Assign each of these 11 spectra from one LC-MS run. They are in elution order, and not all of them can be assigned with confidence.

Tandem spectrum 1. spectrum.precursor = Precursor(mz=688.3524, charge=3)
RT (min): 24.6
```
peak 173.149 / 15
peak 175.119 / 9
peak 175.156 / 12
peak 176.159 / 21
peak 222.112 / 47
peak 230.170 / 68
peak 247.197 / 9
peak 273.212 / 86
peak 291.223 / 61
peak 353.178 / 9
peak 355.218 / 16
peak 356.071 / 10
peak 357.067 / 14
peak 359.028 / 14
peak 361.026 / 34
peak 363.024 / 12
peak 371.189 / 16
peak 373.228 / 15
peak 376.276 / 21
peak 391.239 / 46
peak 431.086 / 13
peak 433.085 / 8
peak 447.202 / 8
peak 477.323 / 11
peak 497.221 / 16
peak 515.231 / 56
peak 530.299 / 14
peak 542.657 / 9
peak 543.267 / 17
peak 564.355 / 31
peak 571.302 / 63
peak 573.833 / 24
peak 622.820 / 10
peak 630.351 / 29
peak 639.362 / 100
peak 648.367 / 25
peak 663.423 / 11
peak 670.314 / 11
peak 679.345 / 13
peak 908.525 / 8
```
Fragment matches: intact tag (230.170); y1 (376.276); y2 (477.323); y3 (564.355); y4 (663.423); y7 (908.525)
Potential peptides:
  (+229.16)-S(+79.97)PTGSTASRGSTVSTK(+229.16) as its M+1 isotope	about even
  (+229.16)-SPTGS(+79.97)TASRGSTVSTK(+229.16) as its M+1 isotope	less likely
  (+229.16)-SPT(+79.97)GSTASRGSTVSTK(+229.16) as its M+1 isotope	less likely

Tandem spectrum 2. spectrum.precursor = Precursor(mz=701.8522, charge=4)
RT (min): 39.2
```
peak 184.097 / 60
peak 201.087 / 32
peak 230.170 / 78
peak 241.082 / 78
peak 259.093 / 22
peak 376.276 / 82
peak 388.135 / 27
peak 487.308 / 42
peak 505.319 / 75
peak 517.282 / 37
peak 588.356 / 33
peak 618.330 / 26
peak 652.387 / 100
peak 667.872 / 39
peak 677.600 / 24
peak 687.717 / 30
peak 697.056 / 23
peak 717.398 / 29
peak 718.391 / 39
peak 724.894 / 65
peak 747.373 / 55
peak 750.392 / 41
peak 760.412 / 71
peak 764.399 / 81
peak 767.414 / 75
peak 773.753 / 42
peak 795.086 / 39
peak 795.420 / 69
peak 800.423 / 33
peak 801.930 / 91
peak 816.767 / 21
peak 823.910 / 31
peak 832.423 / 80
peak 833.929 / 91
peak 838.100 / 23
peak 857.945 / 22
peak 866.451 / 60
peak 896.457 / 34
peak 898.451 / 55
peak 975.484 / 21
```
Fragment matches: intact tag (230.170); y1 (376.276); y2-H2O (487.308); y2 (505.319); b3 (517.282); b4 (618.330); y3 (652.387); b5 (747.373); y4-NH3 (750.392); y4 (767.414); y5 (896.457); b6 (975.484)
Potential peptides:
  (+229.16)-SAETEK(+100.02)EMANMK(+229.16)EDFEK(+229.16)	highly likely
PTMs: a TMT 6/10/11-plex tag on the N-terminus, succinylation on K6, a TMT 6/10/11-plex tag on K12 and a TMT 6/10/11-plex tag on K17 | Chemical formula: C111[13C]12H197N24[15N]3O42S2 | Intensity explained: 34% | Bond coverage: 9 of 16 | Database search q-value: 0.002

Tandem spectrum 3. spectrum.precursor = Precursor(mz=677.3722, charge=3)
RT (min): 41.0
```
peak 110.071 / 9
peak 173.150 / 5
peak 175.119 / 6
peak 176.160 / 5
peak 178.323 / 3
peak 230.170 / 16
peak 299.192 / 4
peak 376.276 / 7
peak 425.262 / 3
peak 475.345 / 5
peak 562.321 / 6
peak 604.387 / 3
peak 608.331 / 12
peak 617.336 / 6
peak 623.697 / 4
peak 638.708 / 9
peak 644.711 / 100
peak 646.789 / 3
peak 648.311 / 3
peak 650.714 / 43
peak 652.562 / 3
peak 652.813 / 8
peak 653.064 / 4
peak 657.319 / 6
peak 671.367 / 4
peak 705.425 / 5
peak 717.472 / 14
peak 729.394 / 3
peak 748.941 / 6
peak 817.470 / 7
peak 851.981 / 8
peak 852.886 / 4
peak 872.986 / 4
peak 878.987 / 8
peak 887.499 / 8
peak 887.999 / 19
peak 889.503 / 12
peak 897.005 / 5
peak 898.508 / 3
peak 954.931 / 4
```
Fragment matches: imm(H) (110.071); intact tag (230.170); y1 (376.276); y2 (475.345); y3 (604.387); b7-H3PO4^2 (608.331); parent-H3PO4^3 (644.711); b7-H2O^2 (648.311); b7^2 (657.319); parent-H2O^3 (671.367); y8^2 (705.425); y4 (717.472); b9-H3PO4^2 (729.394)
Potential peptides:
  (+229.16)-SHS(+79.97)GK(+229.16)YDLQ(+0.98)VK(+229.16)	about even

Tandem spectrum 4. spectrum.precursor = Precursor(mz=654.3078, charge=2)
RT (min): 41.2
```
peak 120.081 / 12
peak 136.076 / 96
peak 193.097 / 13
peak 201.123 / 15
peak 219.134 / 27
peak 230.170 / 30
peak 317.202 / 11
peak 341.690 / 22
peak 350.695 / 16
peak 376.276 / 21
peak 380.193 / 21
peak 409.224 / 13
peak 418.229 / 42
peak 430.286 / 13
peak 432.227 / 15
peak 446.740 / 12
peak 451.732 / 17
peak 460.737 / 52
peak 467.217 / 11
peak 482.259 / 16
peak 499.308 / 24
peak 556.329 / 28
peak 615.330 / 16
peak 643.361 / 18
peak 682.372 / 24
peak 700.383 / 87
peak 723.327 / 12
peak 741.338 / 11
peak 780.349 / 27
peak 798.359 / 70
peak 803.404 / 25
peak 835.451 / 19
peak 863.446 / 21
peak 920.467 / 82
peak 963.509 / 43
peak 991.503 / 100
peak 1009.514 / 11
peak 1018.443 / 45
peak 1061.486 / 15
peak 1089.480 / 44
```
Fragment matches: imm(Y) (136.076); y2-H2O (201.123); y2 (219.134); intact tag (230.170); b1 (317.202); b2 (430.286); b3-H3PO4 (499.308); b4-H3PO4 (556.329); b5-H3PO4 (643.361); b6-H3PO4 (700.383); b5-H2O (723.327); b5 (741.338); b6-H2O (780.349); b6 (798.359); b7-H3PO4 (863.446); b8-H3PO4 (920.467); b9-H3PO4 (991.503); b8 (1018.443); a9 (1061.486); b9 (1089.480)
Potential peptides:
  (+229.16)-SLS(+79.97)GSGYGAVT	almost certain
PTMs: a TMT 6/10/11-plex tag on the N-terminus and phosphorylation on S3 | Chemical formula: C50[13C]4H88N12[15N]O22P | Intensity explained: 65% | Bond coverage: 6 of 10

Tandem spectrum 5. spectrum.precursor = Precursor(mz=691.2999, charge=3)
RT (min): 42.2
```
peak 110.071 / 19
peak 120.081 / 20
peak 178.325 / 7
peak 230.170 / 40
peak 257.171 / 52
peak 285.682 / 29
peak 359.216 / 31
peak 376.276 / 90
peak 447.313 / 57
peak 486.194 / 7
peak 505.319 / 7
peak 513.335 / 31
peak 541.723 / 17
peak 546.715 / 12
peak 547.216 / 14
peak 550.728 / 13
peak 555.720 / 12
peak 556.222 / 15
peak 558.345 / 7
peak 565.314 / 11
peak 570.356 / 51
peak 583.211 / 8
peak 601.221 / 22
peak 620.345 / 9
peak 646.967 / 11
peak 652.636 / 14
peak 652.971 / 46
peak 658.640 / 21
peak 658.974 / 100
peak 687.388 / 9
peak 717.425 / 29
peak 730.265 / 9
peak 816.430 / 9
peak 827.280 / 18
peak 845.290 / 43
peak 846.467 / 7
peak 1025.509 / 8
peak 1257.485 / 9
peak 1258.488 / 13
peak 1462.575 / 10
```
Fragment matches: none
Potential peptides: no reliable match

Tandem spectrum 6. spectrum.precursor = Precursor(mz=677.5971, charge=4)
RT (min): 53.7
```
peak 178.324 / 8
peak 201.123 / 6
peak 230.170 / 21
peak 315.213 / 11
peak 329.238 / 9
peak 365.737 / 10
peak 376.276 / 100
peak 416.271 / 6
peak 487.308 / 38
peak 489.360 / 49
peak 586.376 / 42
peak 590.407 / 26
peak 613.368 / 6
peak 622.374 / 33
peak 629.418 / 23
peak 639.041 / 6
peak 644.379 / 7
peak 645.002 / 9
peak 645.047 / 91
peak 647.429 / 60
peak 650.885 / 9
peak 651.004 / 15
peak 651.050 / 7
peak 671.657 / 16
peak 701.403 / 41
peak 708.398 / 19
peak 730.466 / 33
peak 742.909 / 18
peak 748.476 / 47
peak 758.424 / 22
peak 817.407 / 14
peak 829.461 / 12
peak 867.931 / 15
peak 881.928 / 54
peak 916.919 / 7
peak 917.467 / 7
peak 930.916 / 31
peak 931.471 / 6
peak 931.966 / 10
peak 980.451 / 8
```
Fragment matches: int(VT) (201.123); intact tag (230.170); y4-H2O^2 (315.213); b1 (329.238); y5-H2O^2 (365.737); y1 (376.276); b2 (416.271); b3 (487.308); y2 (489.360); b4 (586.376); y3 (590.407); b9-H2O^2 (613.368); b9^2 (622.374); y4-H2O (629.418); y4 (647.429); b10^2 (650.885); b5 (701.403); b11^2 (708.398); y5-H2O (730.466); b12-H3PO4^2 (742.909); y5 (748.476); b6 (758.424); b13-H3PO4^2 (817.407); b7 (829.461); b14-H3PO4^2 (881.928); b14^2 (930.916); b15-H3PO4^2 (931.471); b15-H3PO4^2 iso1 (931.966); b15^2 (980.451)
Potential peptides:
  (+229.16)-VSAVN(+0.98)GAGK(+229.16)GDS(+79.97)C(+45.99)EVTGTIK(+229.16)	highly likely
PTMs: a TMT 6/10/11-plex tag on the N-terminus, deamidation on N5, a TMT 6/10/11-plex tag on K9, phosphorylation on S12, methylthio (MMTS) blocking on C13 and a TMT 6/10/11-plex tag on K20 | Chemical formula: C102[13C]12H195N25[15N]3O40PS2 | Intensity explained: 80% | Bond coverage: 16 of 19

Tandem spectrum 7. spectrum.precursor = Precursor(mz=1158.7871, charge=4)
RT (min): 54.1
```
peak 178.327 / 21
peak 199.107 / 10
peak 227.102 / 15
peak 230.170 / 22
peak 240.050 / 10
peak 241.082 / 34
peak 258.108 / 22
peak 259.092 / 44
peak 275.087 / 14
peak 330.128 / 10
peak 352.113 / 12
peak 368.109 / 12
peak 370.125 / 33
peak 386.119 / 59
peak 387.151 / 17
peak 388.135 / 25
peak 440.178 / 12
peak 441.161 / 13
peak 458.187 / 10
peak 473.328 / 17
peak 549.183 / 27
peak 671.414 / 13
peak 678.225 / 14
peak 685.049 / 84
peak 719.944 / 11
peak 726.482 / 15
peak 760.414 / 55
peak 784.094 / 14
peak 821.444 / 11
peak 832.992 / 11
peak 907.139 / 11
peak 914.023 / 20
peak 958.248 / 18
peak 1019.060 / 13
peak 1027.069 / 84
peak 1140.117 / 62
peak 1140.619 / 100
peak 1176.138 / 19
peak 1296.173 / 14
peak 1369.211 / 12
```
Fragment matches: intact tag (230.170); y2 (473.328); y7^2 (671.414); y4 (726.482); y11^2 (914.023)
Potential peptides:
  (+229.16)-EET(+79.97)EQVEEQYEEEEEAQEEEEVQEEEK(+229.16)PRPK(+229.16)	about even
  (+229.16)-EETEQVEEQY(+79.97)EEEEEAQEEEEVQEEEK(+229.16)PRPK(+229.16)	less likely

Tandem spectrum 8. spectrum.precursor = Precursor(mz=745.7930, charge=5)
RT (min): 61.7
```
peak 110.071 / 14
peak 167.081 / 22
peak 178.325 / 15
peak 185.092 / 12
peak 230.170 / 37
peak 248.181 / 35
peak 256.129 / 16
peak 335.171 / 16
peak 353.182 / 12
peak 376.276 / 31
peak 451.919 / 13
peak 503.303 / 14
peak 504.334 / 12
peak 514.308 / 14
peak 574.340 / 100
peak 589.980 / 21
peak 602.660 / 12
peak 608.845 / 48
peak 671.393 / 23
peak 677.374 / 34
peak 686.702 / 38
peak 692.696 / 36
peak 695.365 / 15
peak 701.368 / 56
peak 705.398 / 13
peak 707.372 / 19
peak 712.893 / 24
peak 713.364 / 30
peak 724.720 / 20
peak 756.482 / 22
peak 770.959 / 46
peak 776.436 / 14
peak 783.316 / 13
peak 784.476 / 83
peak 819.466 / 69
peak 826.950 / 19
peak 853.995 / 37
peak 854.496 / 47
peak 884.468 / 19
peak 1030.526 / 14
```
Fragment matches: intact tag (230.170); int(SAP) (256.129); int(PSPA) (353.182); y1 (376.276); b3 (503.303); y10^3 (514.308); b4 (574.340); b5 (671.393); y4 (705.398); a6 (756.482); y10^2 (770.959); y5 (776.436); b6 (784.476); y12-H2O^2 (853.995); y12-H2O^2 iso1 (854.496); b8 (1030.526)
Potential peptides:
  (+229.16)-VSSAPIPC(+45.99)PS(+79.97)PSPAPSAVPSPPK(+229.16)NVAAEQ(+0.98)K(+229.16)	highly likely
PTMs: a TMT 6/10/11-plex tag on the N-terminus, methylthio (MMTS) blocking on C8, phosphorylation on S10, a TMT 6/10/11-plex tag on K23, deamidation on Q29 and a TMT 6/10/11-plex tag on K30 | Chemical formula: C153[13C]12H270N36[15N]3O51PS2 | Intensity explained: 46% | Bond coverage: 9 of 29

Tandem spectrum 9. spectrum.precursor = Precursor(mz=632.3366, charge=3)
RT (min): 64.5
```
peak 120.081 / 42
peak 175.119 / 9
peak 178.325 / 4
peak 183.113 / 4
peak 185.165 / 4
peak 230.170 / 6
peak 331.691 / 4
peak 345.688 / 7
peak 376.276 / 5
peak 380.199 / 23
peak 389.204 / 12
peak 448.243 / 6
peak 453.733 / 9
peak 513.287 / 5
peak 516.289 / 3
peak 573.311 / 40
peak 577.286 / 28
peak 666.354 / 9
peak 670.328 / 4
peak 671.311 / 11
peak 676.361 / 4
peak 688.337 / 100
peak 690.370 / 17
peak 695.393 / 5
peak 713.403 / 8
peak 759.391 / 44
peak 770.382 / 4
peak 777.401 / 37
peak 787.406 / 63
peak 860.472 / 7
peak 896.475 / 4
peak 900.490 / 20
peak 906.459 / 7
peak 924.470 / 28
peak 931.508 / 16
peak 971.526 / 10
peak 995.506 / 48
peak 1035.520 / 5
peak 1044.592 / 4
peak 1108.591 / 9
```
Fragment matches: imm(F) (120.081); y1 (175.119); intact tag (230.170); b2 (448.243); b3-CH4SO (513.287); y4 (516.289); y5 (573.311); b3 (577.286); y6-NH3 (671.311); y6 (688.337); b4 (690.370); b5-CH4SO (713.403); b5-H2O (759.391); y7-NH3 (770.382); b5 (777.401); y7 (787.406); b6-CH4SO (860.472); a6 (896.475); y8 (900.490); b6-H2O (906.459); b6 (924.470); b7-CH4SO (931.508); y9 (971.526); b7 (995.506); b8-CH4SO (1044.592); b8 (1108.591)
Potential peptides:
  (+229.16)-AM(+15.99)ELSFALVN(+0.98)GNNIR	almost certain
PTMs: a TMT 6/10/11-plex tag on the N-terminus, oxidation on M2 and deamidation on N10 | Chemical formula: C79[13C]4H136N21[15N]O26S | Intensity explained: 85% | Bond coverage: 11 of 14 | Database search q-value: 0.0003

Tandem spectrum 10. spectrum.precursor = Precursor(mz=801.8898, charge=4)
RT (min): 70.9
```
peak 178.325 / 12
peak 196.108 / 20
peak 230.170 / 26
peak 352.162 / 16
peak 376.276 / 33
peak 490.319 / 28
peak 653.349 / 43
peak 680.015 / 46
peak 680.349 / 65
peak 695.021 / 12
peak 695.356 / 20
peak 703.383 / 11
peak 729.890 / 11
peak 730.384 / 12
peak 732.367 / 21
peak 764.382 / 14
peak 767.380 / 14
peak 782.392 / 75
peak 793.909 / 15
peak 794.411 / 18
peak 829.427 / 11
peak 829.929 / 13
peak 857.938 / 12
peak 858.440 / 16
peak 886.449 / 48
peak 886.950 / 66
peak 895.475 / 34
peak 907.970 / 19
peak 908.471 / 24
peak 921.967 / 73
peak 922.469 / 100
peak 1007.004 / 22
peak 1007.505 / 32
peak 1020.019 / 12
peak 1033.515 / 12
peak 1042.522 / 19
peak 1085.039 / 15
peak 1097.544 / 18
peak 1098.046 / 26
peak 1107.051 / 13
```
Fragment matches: intact tag (230.170); y1 (376.276); y2 (490.319); b4 (730.384); b11^2 (793.909); b11^2 iso1 (794.411); b12^2 (829.427); b12^2 iso1 (829.929)
Potential peptides:
  (+229.16)-ELEEISERLEEASGATS(+79.97)AQIEMNK(+229.16) as its M+2 isotope	less likely
  (+229.16)-ELEEISERLEEAS(+79.97)GATSAQIEMNK(+229.16) as its M+2 isotope	less likely
  (+229.16)-ELEEISERLEEASGAT(+79.97)SAQIEMNK(+229.16) as its M+2 isotope	less likely
  (+229.16)-ELEEISERLEEASGAT(+79.97)SAQ(+0.98)IEMNK(+229.16) as its M+1 isotope	less likely

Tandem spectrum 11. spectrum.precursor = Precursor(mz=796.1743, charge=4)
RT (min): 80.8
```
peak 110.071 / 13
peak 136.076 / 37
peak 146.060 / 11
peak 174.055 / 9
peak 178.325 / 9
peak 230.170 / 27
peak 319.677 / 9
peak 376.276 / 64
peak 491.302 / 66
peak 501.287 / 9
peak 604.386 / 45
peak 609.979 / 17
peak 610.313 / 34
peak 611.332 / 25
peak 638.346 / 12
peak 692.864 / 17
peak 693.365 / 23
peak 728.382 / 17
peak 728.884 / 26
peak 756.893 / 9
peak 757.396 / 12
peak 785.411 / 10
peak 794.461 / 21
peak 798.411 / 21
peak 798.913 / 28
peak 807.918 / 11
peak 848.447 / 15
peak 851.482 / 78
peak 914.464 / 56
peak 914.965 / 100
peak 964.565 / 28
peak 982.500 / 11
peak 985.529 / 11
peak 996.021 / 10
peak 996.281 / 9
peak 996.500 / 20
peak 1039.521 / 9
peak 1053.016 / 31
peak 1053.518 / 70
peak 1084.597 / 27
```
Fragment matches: imm(H) (110.071); imm(Y) (136.076); intact tag (230.170); b4^2 (319.677); y1 (376.276); y2 (491.302); b3 (501.287); y3 (604.386); b4 (638.346); b5 (785.411); b7 (985.529)
Potential peptides:
  (+229.16)-AEAHFSLIHYAGTVDYNITGWLDK(+229.16) as its M+2 isotope	more likely than not
  (+229.16)-AEAHFSLIHYAGTVDYN(+0.98)ITGWLDK(+229.16) as its M+1 isotope	less likely

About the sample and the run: The sample is from Mus musculus. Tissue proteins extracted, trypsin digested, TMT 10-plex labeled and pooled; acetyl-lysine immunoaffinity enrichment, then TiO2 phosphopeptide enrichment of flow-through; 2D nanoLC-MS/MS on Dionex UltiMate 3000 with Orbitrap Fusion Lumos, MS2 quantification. The sample: strain: C57BL/6J; material: quadriceps muscle; extract: TiO2 phosphopeptide enrichment (acetyl-lysine flow-through); sex: male; mixed groups: young, aged, aged + Corylin, pooled reference. Cleaved with trypsin. Run on Orbitrap Fusion Lumos.